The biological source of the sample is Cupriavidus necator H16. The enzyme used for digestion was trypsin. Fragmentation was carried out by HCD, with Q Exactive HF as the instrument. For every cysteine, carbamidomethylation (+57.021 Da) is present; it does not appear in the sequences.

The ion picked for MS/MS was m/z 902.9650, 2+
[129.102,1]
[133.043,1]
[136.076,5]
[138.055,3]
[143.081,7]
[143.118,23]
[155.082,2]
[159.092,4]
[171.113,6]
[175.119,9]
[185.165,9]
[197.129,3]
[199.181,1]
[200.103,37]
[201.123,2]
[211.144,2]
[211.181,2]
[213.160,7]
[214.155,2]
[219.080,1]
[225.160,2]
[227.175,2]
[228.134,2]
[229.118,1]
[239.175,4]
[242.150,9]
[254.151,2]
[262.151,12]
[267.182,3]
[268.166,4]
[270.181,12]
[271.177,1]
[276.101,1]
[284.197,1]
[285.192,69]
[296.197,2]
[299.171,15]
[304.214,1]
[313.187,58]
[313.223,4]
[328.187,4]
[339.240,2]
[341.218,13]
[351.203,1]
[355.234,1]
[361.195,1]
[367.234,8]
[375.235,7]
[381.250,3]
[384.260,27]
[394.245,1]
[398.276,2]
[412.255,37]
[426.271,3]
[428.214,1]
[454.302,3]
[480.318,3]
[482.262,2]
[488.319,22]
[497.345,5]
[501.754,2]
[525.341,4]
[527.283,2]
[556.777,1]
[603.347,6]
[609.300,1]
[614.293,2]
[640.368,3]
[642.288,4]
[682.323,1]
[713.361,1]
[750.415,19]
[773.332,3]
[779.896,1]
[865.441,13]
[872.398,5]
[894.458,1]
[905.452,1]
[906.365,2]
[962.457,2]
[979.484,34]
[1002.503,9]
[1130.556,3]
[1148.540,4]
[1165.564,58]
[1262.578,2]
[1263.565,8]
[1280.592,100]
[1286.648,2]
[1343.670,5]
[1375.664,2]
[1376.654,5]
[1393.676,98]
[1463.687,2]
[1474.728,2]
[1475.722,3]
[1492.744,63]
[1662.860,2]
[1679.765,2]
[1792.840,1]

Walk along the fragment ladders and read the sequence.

A neutral mass of 1803.915 Da follows from the precursor at m/z 902.9650 with charge 2+.

With water plus a proton (19.018) as the starting point, the y ladder from the C-terminus reads:
y1 175.119: +156.101 = R
y2 262.151: +87.032 = S
y3 375.235: +113.084 = L/I
y4 488.319: +113.084 = L/I
y5 603.347: +115.028 = D
y6 750.415: +147.068 = F
y7 865.441: +115.026 = D
y8 979.484: +114.043 = N
y9 1165.564: +186.080 = W
y10 1280.592: +115.028 = D
y11 1393.676: +113.084 = L/I
y12 1492.744: +99.068 = V
y14 1662.860: +170.116 = possibly A + V, or G + L/I
Subtract the last y ion from the whole peptide (MH+): 142.06 = a mass that would fit A + A

b series (read from the N-terminus; start 1.007, a proton):
b2 143.081: +142.074 = a mass that would fit A + A
b3 200.103: +57.022 = G
b4 313.187: +113.084 = L/I
b5 412.255: +99.068 = V
b6 525.341: +113.086 = L/I
b7 640.368: +115.027 = D

Putting the steps together: <gap 142.074>GLVLDWNDFDLLSR. This is not a full sequence. Any L could be I.

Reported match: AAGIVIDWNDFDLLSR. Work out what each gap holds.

- AA: calculated 142.074, observed 142.074
The whole peptide comes to 1803.916 Da, against 1803.915 measured.

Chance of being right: 99%
Annotated peaks: 175.119 [y1] | 262.151 [y2] | 375.235 [y3] | 488.319 [y4] | 603.347 [y5] | 750.415 [y6] | 865.441 [y7] | 979.484 [y8] | 1165.564 [y9] | 1280.592 [y10] | 1393.676 [y11] | 1492.744 [y12] | 1662.860 [y14] | 143.081 [b2] | 200.103 [b3] | 313.187 [b4] | 412.255 [b5] | 525.341 [b6] | 640.368 [b7] | 962.457 [y8-NH3] | 1148.540 [y9-NH3] | 1262.578 [y10-H2O] | 1263.565 [y10-NH3] | 1375.664 [y11-H2O] | 1376.654 [y11-NH3] | 1474.728 [y12-H2O] | 1475.722 [y12-NH3] | 394.245 [b5-H2O] | 285.192 [a4] | 384.260 [a5] | 497.345 [a6] | 894.458 [precursor-NH3++] | 143.118 [GI-CO internal] | 171.113 [GI internal] | 185.165 [IV-CO internal] | 199.181 [LL-CO internal] | 201.123 [LS internal] | 213.160 [IV internal] | 227.175 [LL internal] | 229.118 [ID internal] | 242.150 [AGI internal] | 270.181 [GIV internal] | 328.187 [VID internal] | 341.218 [AGIV internal] | 159.092 [immonium W]